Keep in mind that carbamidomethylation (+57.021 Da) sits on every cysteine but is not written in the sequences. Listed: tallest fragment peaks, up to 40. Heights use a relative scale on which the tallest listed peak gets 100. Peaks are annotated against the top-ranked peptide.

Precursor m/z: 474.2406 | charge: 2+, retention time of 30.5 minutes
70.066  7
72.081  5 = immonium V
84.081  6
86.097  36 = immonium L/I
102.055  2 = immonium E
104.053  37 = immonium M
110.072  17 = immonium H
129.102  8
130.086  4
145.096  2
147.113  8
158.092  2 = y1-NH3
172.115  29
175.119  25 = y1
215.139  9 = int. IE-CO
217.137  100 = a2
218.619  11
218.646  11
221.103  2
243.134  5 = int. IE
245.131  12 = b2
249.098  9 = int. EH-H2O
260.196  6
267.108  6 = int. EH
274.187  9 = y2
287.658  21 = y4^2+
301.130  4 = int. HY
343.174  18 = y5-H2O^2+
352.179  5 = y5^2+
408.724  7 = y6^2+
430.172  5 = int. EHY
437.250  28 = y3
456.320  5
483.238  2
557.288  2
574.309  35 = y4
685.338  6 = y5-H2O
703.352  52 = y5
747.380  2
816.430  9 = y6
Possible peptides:
  MIEHYVR	almost certain
Modifications: none
Chemical formula: C42H66N12O11S
Monoisotopic mass: 946.4695 Da
Observed mass: 946.467 Da
Residues the ladder does not order: none

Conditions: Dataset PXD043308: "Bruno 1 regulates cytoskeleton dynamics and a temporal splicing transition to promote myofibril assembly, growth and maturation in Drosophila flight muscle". The sample originates from Drosophila melanogaster. Sample details: material: flight muscle. Proteolytic enzyme: trypsin. The instrument in this experiment was Q Exactive HF; ions were fragmented by HCD.